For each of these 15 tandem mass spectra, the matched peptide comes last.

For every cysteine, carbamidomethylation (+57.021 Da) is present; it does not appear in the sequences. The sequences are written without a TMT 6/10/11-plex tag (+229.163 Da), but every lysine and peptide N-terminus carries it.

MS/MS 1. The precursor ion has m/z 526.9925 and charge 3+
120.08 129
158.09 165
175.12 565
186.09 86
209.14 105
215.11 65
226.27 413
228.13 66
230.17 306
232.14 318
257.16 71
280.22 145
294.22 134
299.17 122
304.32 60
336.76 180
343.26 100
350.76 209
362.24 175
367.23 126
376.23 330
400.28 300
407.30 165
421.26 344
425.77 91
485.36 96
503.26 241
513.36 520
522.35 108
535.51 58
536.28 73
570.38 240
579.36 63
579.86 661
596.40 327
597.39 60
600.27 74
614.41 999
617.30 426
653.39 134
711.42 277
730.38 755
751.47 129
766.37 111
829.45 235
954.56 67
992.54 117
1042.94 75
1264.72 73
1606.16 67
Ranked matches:
1) KLITEDFVR | 99%
Order not shown by the fragments: T4-E5
Matched peaks: 175.12 y(1); 421.26 y(3); 536.28 y(4); 766.37 y(6); 992.54 y(8); 294.22 b(1)^2+; 350.76 b(2)^2+; 407.30 b(3)^2+; 522.35 b(5)^2+; 579.86 b(6)^2+; 653.39 b(7)^2+; 158.09 y(1)-NH3; 257.16 y(2)-NH3; 120.08 imm F; 230.17 cleaved tag

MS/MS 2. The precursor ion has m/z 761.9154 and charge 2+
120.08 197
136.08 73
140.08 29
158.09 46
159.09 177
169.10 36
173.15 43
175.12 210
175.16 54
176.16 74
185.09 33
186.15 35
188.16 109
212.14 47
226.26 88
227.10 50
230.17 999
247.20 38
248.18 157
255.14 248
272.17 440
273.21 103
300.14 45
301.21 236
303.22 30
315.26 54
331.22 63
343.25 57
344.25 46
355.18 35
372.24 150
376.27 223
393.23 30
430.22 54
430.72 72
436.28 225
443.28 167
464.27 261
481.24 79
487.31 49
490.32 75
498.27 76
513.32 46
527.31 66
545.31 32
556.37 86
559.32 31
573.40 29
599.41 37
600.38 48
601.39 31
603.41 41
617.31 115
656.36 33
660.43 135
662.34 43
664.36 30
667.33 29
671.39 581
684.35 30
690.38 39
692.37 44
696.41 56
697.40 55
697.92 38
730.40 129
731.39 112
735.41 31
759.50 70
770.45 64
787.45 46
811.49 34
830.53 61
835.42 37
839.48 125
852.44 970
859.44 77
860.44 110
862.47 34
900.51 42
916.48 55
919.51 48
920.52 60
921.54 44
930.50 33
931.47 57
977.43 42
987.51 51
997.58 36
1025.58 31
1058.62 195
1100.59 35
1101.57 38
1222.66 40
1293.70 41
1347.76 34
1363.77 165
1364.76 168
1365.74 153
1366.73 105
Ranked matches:
1) AAALDPAWPEPR | 99%
Order not shown by the fragments: P6-A7, P9-E10
Matched peaks: 175.12 y(1); 272.17 y(2); 498.27 y(4); 684.35 y(5); 852.44 y(7); 301.21 b(1); 372.24 b(2); 443.28 b(3); 556.37 b(4); 671.39 b(5); 839.48 b(7); 158.09 y(1)-NH3; 255.14 y(2)-NH3; 481.24 y(4)-NH3; 667.33 y(5)-NH3; 273.21 a(1); 344.25 a(2); 811.49 a(7); 355.18 int(PAW); 159.09 imm W; 230.17 cleaved tag

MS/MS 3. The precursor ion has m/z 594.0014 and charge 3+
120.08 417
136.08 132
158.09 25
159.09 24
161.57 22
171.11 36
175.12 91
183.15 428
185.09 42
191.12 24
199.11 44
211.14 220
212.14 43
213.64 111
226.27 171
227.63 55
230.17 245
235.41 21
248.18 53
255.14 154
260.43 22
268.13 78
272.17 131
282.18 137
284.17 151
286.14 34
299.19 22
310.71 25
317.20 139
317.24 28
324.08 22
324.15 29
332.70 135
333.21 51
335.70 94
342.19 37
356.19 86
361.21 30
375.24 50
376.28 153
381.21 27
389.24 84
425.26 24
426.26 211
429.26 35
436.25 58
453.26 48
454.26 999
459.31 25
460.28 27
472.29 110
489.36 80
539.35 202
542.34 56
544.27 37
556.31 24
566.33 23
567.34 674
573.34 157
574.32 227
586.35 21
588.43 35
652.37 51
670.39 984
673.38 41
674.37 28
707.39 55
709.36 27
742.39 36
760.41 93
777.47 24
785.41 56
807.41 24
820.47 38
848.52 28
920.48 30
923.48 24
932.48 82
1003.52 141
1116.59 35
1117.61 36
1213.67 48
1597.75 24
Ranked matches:
1) SHIPLAFDPTSIPR | 99%
Order not shown by the fragments: S11-I12
Matched peaks: 175.12 y(1); 272.17 y(2); 472.29 y(4); 573.34 y(5); 670.39 y(6); 335.70 y(6)^2+; 785.41 y(7); 932.48 y(8); 1003.52 y(9); 1116.59 y(10); 1213.67 y(11); 317.20 b(1); 454.26 b(2); 227.63 b(2)^2+; 567.34 b(3); 284.17 b(3)^2+; 332.70 b(4)^2+; 777.47 b(5); 389.24 b(5)^2+; 848.52 b(6); 158.09 y(1)-NH3; 255.14 y(2)-NH3; 556.31 y(5)-NH3; 652.37 y(6)-H2O; 436.25 b(2)-H2O; 426.26 a(2); 539.35 a(3); 171.11 int(PT-CO); 183.15 int(IP-CO); 199.11 int(PT); 211.14 int(IP); 268.13 int(PTS-H2O); 282.18 int(PLA); 286.14 int(PTS); 120.08 imm F; 230.17 cleaved tag

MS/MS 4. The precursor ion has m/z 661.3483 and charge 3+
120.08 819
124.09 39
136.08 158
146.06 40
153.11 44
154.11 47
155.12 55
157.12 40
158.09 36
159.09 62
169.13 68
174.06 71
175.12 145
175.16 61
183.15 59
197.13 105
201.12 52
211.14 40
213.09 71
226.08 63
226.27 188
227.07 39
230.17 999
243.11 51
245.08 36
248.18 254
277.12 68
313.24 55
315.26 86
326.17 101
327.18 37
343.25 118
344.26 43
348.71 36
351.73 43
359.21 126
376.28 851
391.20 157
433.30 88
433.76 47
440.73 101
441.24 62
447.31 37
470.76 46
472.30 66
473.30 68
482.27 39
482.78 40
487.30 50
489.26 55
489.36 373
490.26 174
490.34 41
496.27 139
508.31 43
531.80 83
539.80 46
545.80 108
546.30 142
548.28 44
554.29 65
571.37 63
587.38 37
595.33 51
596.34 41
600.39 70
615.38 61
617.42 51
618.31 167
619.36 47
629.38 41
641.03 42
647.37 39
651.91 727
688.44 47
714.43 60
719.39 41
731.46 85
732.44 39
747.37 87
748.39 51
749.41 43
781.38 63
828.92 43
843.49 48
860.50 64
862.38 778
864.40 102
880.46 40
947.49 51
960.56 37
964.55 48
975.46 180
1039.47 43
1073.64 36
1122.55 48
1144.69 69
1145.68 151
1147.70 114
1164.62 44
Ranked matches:
1) EMQEDIFENQLK | 99%
Order not shown by the fragments: none
Matched peaks: 376.28 y(1); 489.36 y(2); 617.42 y(3); 731.46 y(4); 860.50 y(5); 359.21 b(1); 490.26 b(2); 618.31 b(3); 747.37 b(4); 862.38 b(5); 975.46 b(6); 1122.55 b(7); 600.39 y(3)-NH3; 714.43 y(4)-NH3; 843.49 y(5)-NH3; 120.08 imm F; 230.17 cleaved tag

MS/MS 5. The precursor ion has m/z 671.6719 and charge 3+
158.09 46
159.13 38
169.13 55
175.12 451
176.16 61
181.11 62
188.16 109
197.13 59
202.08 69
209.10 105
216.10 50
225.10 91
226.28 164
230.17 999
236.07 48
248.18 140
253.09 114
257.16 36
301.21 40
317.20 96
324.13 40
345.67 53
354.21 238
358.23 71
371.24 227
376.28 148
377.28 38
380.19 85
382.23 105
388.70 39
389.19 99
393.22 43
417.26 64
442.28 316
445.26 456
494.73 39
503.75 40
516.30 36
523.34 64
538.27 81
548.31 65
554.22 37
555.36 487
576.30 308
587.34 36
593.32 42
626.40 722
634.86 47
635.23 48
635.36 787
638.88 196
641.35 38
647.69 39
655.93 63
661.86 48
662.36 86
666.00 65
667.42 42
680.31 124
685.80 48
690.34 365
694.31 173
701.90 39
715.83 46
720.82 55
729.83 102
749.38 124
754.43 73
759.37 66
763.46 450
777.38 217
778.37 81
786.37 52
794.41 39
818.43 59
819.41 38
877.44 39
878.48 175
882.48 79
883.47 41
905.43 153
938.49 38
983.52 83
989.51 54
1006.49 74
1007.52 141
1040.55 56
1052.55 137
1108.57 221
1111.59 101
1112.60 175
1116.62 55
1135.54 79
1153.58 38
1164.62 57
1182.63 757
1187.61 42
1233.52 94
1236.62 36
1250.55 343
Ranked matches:
1) SQMNSQTEDHALAPVR | 99%
Order not shown by the fragments: P14-V15
Matched peaks: 175.12 y(1); 371.24 y(3); 442.28 y(4); 555.36 y(5); 626.40 y(6); 763.46 y(7); 382.23 y(7)^2+; 878.48 y(8); 1007.52 y(9); 1108.57 y(10); 1236.62 y(11); 317.20 b(1); 445.26 b(2); 576.30 b(3); 690.34 b(4); 777.38 b(5); 905.43 b(6); 1006.49 b(7); 1250.55 b(9); 694.31 b(10)^2+; 729.83 b(11)^2+; 786.37 b(12)^2+; 158.09 y(1)-NH3; 257.16 y(2)-NH3; 354.21 y(3)-NH3; 989.51 y(9)-H2O; 759.37 b(5)-H2O; 1233.52 b(9)-NH3; 685.80 b(10)-NH3^2+; 720.82 b(11)-H2O^2+; 417.26 a(2); 548.31 a(3); 749.38 a(5); 877.44 a(6); 666.00 parent-NH3^3+; 169.13 int(PV-CO); 181.11 int(HA-CO); 197.13 int(PV); 202.08 int(NS); 209.10 int(HA); 216.10 int(SQ); 225.10 int(DH-CO); 253.09 int(DH); 324.13 int(DHA); 393.22 int(HALA); 230.17 cleaved tag

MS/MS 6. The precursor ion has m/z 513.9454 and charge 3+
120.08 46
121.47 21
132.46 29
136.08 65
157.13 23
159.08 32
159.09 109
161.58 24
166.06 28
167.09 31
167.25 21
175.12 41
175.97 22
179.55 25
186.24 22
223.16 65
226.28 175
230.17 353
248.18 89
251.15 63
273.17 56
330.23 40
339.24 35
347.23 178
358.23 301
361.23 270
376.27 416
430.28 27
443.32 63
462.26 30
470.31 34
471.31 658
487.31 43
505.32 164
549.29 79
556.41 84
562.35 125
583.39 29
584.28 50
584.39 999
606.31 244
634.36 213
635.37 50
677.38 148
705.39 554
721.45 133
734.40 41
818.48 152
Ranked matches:
1) MTSGVTGDWK | 99%
Order not shown by the fragments: M1-T2, V5-T6
Matched peaks: 376.27 y(1); 562.35 y(2); 677.38 y(3); 734.40 y(4); 462.26 b(2); 549.29 b(3); 606.31 b(4); 273.17 y(2)-NH3^2+; 159.09 imm W; 230.17 cleaved tag

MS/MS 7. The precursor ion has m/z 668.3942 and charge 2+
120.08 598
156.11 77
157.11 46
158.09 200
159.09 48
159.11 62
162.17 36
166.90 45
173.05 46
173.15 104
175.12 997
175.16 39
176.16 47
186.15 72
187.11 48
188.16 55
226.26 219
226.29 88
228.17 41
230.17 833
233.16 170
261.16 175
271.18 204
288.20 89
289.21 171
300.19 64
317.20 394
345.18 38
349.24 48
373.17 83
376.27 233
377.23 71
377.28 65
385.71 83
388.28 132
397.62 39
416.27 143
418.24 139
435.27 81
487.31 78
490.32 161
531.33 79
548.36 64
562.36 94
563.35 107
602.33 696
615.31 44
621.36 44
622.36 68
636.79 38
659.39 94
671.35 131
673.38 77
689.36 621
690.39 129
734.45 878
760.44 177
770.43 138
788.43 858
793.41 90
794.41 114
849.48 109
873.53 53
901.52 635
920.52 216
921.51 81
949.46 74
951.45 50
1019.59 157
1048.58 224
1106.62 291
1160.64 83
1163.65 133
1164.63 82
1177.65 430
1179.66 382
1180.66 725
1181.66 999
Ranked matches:
1) SVADSVLFLR | 99%
Order not shown by the fragments: none
Matched peaks: 175.12 y(1); 288.20 y(2); 435.27 y(3); 548.36 y(4); 734.45 y(6); 849.48 y(7); 920.52 y(8); 1019.59 y(9); 317.20 b(1); 416.27 b(2); 487.31 b(3); 602.33 b(4); 689.36 b(5); 788.43 b(6); 901.52 b(7); 1048.58 b(8); 157.11 y(1)-H2O; 158.09 y(1)-NH3; 271.18 y(2)-NH3; 418.24 y(3)-NH3; 531.33 y(4)-NH3; 671.35 b(5)-H2O; 770.43 b(6)-H2O; 289.21 a(1); 388.28 a(2); 760.44 a(6); 659.39 parent-H2O^2+; 159.11 int(SV-CO); 187.11 int(SV); 233.16 int(LF-CO); 261.16 int(LF); 300.19 int(SVL); 373.17 int(VADS); 120.08 imm F; 230.17 cleaved tag

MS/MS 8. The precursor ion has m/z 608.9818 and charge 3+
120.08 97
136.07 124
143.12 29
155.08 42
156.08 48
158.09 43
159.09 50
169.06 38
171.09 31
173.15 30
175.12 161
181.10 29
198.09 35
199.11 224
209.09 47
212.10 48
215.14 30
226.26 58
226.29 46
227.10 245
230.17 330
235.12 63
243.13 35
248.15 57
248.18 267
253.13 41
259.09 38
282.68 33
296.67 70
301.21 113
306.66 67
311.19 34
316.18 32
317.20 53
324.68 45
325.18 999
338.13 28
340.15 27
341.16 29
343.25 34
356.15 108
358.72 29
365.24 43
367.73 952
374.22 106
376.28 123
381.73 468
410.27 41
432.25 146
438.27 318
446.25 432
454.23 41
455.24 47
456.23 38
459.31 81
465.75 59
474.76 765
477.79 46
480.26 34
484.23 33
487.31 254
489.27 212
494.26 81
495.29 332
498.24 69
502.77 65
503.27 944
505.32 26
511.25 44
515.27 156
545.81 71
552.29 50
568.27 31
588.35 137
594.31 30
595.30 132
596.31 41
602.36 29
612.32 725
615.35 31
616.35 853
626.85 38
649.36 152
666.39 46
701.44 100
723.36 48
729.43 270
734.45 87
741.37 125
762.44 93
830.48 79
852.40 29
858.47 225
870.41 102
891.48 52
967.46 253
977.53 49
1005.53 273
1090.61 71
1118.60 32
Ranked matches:
1) SGLELEPEEPPGWR | 99%
Order not shown by the fragments: P11-W13
Matched peaks: 175.12 y(1); 515.27 y(4); 612.32 y(5); 306.66 y(5)^2+; 741.37 y(6); 870.41 y(7); 967.46 y(8); 484.23 y(8)^2+; 317.20 b(1); 374.22 b(2); 487.31 b(3); 616.35 b(4); 729.43 b(5); 858.47 b(6); 158.09 y(1)-NH3; 498.24 y(4)-NH3; 595.30 y(5)-NH3; 723.36 y(6)-H2O; 852.40 y(7)-H2O; 459.31 a(3); 588.35 a(4); 701.44 a(5); 830.48 a(6); 338.13 int(EPE-H2O); 341.16 int(PGW); 356.15 int(EPE); 159.09 imm W; 230.17 cleaved tag

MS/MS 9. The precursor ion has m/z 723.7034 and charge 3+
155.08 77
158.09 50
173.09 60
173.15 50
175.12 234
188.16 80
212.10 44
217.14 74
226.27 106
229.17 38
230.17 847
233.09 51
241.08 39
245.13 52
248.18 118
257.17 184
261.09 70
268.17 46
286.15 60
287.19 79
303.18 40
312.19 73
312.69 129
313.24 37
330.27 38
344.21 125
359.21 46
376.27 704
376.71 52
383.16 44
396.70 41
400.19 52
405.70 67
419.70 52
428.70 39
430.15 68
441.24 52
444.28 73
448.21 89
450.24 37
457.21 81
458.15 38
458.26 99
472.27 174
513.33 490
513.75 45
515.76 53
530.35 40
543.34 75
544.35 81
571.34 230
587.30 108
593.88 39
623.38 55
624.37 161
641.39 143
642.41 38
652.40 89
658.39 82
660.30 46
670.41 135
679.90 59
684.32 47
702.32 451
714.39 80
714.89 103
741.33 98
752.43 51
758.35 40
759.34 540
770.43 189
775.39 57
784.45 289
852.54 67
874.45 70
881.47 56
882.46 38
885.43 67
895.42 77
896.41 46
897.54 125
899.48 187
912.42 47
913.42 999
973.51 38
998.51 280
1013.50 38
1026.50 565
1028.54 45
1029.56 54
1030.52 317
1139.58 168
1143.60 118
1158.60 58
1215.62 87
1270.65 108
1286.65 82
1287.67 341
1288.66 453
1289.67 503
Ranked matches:
1) NNEDGPGLIMEEQHK | 99%
Order not shown by the fragments: P6-G7
Matched peaks: 376.27 y(1); 513.33 y(2); 257.17 y(2)^2+; 641.39 y(3); 770.43 y(4); 899.48 y(5); 450.24 y(5)^2+; 1030.52 y(6); 515.76 y(6)^2+; 1143.60 y(7); 344.21 b(1); 458.26 b(2); 587.30 b(3); 702.32 b(4); 759.34 b(5); 913.42 b(7); 1026.50 b(8); 1139.58 b(9); 623.38 y(3)-H2O; 624.37 y(3)-NH3; 312.69 y(3)-NH3^2+; 752.43 y(4)-H2O; 376.71 y(4)-H2O^2+; 881.47 y(5)-H2O; 684.32 b(4)-H2O; 741.33 b(5)-H2O; 885.43 a(7); 998.51 a(8); 155.08 int(GP); 212.10 int(GPG); 217.14 int(IM-CO); 233.09 int(ME-CO); 245.13 int(IM); 261.09 int(ME); 268.17 int(PGL); 230.17 cleaved tag

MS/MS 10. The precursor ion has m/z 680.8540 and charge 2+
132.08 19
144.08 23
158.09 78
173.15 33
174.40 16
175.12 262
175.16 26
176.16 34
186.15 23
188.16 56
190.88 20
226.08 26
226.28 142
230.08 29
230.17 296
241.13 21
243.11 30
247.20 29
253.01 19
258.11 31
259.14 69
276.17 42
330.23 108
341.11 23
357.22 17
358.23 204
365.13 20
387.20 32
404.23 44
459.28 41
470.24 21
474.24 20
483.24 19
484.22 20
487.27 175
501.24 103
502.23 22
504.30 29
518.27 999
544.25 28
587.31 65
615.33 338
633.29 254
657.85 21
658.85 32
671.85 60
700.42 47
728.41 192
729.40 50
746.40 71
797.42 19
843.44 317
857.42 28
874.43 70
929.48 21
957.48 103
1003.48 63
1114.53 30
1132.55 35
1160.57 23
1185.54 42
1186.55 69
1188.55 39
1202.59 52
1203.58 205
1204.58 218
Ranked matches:
1) QEQIDNQTR | 99%
Order not shown by the fragments: none
Matched peaks: 175.12 y(1); 276.17 y(2); 404.23 y(3); 518.27 y(4); 633.29 y(5); 874.43 y(7); 1003.48 y(8); 358.23 b(1); 487.27 b(2); 615.33 b(3); 728.41 b(4); 843.44 b(5); 957.48 b(6); 158.09 y(1)-NH3; 259.14 y(2)-NH3; 387.20 y(3)-NH3; 501.24 y(4)-NH3; 470.24 b(2)-NH3; 330.23 a(1); 459.28 a(2); 700.42 a(4); 671.85 parent-H2O^2+; 230.08 int(DN); 243.11 int(NQ); 258.11 int(EQ); 230.17 cleaved tag

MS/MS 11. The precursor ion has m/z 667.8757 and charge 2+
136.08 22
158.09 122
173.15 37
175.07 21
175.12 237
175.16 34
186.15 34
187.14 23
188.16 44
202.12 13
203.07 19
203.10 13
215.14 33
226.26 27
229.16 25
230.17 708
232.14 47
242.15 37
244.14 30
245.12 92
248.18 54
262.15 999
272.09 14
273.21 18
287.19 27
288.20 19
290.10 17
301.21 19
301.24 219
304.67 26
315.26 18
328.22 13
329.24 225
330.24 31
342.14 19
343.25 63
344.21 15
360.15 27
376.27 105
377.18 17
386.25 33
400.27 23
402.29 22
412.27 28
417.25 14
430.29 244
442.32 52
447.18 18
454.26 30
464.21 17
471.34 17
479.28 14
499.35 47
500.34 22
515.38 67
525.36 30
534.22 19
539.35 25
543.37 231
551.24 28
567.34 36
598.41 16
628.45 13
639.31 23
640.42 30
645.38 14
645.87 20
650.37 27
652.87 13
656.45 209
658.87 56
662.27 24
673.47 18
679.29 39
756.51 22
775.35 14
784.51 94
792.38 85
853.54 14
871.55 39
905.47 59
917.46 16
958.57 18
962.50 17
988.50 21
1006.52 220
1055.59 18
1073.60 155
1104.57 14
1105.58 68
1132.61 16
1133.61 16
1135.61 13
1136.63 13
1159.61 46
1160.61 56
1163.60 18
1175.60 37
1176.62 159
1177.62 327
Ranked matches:
1) VTILQSSDSR | 99%
Order not shown by the fragments: none
Matched peaks: 175.12 y(1); 262.15 y(2); 377.18 y(3); 464.21 y(4); 551.24 y(5); 679.29 y(6); 792.38 y(7); 905.47 y(8); 1006.52 y(9); 329.24 b(1); 430.29 b(2); 543.37 b(3); 656.45 b(4); 784.51 b(5); 871.55 b(6); 958.57 b(7); 1073.60 b(8); 158.09 y(1)-NH3; 244.14 y(2)-H2O; 245.12 y(2)-NH3; 360.15 y(3)-NH3; 447.18 y(4)-NH3; 534.22 y(5)-NH3; 662.27 y(6)-NH3; 988.50 y(9)-H2O; 412.27 b(2)-H2O; 525.36 b(3)-H2O; 853.54 b(6)-H2O; 1055.59 b(8)-H2O; 301.24 a(1); 402.29 a(2); 515.38 a(3); 628.45 a(4); 756.51 a(5); 658.87 parent-H2O^2+; 175.07 int(SS); 187.14 int(TI-CO); 203.07 int(SD); 215.14 int(TI); 242.15 int(LQ); 272.09 int(SSD-H2O); 290.10 int(SSD); 328.22 int(TIL); 230.17 cleaved tag

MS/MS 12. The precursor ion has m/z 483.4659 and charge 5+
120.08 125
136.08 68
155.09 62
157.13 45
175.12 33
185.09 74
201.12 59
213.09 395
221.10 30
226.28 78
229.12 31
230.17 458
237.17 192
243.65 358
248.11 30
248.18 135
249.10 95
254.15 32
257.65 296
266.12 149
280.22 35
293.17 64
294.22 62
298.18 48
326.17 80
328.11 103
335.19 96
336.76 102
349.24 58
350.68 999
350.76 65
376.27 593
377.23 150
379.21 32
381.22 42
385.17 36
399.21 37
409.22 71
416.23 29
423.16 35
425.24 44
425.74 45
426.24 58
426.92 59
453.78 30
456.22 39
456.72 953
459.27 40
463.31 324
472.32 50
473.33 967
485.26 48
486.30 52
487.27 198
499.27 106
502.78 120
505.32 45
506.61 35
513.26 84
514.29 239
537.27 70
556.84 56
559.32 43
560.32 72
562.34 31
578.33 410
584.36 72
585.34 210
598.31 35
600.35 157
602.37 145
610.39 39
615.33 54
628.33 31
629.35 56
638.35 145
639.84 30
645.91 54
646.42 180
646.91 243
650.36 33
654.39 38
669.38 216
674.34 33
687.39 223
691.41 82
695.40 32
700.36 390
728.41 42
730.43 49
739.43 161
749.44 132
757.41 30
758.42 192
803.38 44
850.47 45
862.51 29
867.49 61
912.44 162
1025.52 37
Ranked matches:
1) FHADPDIIGTIHQHEPK | 99%
Order not shown by the fragments: F1-H2
Matched peaks: 376.27 y(1); 473.33 y(2); 237.17 y(2)^2+; 602.37 y(3); 739.43 y(4); 867.49 y(5); 502.78 y(6)^2+; 559.32 y(7)^2+; 638.35 y(9)^2+; 514.29 b(2); 257.65 b(2)^2+; 293.17 b(3)^2+; 700.36 b(4); 350.68 b(4)^2+; 399.21 b(5)^2+; 912.44 b(6); 456.72 b(6)^2+; 1025.52 b(7); 513.26 b(7)^2+; 598.31 b(9)^2+; 584.36 y(3)-H2O; 425.24 y(5)-H2O^2+; 425.74 y(5)-NH3^2+; 629.35 y(9)-H2O^2+; 349.24 a(1); 486.30 a(2); 185.09 int(DP-CO); 201.12 int(DI-CO); 213.09 int(DP); 229.12 int(DI); 266.12 int(HQ); 326.17 int(PDI); 328.11 int(DPD); 379.21 int(IHQ); 409.22 int(GTIH); 120.08 imm F; 230.17 cleaved tag

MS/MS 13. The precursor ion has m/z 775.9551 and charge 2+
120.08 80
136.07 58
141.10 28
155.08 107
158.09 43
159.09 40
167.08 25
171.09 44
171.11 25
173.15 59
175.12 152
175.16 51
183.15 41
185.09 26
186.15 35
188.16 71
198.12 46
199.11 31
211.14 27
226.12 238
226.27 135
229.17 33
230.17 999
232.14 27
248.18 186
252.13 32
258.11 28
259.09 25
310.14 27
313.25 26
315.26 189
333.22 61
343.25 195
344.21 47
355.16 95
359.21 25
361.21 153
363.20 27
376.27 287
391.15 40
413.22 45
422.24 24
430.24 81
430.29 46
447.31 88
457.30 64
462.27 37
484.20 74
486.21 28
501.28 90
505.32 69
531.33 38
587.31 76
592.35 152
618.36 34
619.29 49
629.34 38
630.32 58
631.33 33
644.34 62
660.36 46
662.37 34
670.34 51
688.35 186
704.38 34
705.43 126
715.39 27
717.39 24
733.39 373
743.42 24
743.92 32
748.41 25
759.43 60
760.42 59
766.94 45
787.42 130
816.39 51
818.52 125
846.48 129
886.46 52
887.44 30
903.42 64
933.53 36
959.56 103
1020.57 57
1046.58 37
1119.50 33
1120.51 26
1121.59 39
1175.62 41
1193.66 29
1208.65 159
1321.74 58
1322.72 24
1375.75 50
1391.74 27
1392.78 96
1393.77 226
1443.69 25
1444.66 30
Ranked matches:
1) ISTSDILSEK | 99%
Order not shown by the fragments: none
Matched peaks: 376.27 y(1); 505.32 y(2); 592.35 y(3); 705.43 y(4); 818.52 y(5); 933.53 y(6); 1020.57 y(7); 1208.65 y(9); 343.25 b(1); 430.29 b(2); 531.33 b(3); 618.36 b(4); 733.39 b(5); 846.48 b(6); 959.56 b(7); 1046.58 b(8); 1175.62 b(9); 715.39 b(5)-H2O; 315.26 a(1); 766.94 parent-H2O^2+; 391.15 int(STSD); 230.17 cleaved tag

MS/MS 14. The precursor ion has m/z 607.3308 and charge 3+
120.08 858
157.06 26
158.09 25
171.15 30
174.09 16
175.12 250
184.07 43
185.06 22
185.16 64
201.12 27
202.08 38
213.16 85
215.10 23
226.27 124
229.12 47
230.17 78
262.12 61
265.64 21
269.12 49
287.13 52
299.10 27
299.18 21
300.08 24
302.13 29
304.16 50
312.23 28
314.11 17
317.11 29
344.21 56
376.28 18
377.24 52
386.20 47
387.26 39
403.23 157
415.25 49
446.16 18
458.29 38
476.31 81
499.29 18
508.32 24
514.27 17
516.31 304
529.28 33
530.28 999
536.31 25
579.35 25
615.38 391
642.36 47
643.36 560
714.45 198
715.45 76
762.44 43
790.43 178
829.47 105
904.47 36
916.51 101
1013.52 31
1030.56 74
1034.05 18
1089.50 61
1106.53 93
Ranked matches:
1) NADIFNSDVVIVER | 99%
Order not shown by the fragments: none
Matched peaks: 175.12 y(1); 304.16 y(2); 403.23 y(3); 516.31 y(4); 615.38 y(5); 714.45 y(6); 829.47 y(7); 916.51 y(8); 344.21 b(1); 415.25 b(2); 530.28 b(3); 643.36 b(4); 790.43 b(5); 904.47 b(6); 1106.53 b(8); 158.09 y(1)-NH3; 287.13 y(2)-NH3; 386.20 y(3)-NH3; 499.29 y(4)-NH3; 1013.52 y(9)-NH3; 1089.50 b(8)-NH3; 387.26 a(2); 762.44 a(5); 174.09 int(NS-CO); 184.07 int(NS-H2O); 185.16 int(VI-CO); 201.12 int(DI-CO); 202.08 int(NS); 213.16 int(VI); 215.10 int(DV); 229.12 int(DI); 262.12 int(FN); 299.10 int(NSD-H2O); 302.13 int(SDV); 312.23 int(VVI); 317.11 int(NSD); 120.08 imm F; 230.17 cleaved tag

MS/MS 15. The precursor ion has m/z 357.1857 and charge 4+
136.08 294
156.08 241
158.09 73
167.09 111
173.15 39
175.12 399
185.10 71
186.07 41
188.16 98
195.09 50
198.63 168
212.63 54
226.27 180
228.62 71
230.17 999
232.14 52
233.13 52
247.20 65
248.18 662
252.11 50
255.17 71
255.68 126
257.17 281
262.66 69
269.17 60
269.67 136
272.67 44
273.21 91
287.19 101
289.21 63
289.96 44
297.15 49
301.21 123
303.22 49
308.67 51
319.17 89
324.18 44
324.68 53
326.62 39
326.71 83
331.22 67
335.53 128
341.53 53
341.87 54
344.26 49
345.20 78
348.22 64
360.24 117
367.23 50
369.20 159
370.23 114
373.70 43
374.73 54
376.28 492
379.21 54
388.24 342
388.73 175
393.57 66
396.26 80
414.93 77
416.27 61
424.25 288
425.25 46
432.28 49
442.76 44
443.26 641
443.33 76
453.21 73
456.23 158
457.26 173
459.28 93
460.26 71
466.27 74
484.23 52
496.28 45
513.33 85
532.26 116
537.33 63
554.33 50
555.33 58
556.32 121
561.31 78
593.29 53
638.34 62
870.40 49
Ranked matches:
1) ASAPYNHHGSR | 99%
Order not shown by the fragments: Y5-N6, G9-S10
Matched peaks: 175.12 y(1); 319.17 y(3); 456.23 y(4); 228.62 y(4)^2+; 593.29 y(5); 297.15 y(5)^2+; 870.40 y(7); 484.23 y(8)^2+; 301.21 b(1); 388.24 b(2); 459.28 b(3); 556.32 b(4); 158.09 y(1)-NH3; 370.23 b(2)-H2O; 273.21 a(1); 360.24 a(2); 136.08 imm Y; 230.17 cleaved tag

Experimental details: organism=Homo sapiens. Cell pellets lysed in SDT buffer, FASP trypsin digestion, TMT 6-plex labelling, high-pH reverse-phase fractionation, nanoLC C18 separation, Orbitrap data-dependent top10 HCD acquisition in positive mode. Conditions of this sample: strain: SaOS-2; material: osteosarcoma cells; tmt mix: MST4 overexpression and empty vector control, three replicates each. Digest: trypsin. The measurements used Orbitrap Fusion as the mass spectrometer and HCD for fragmentation.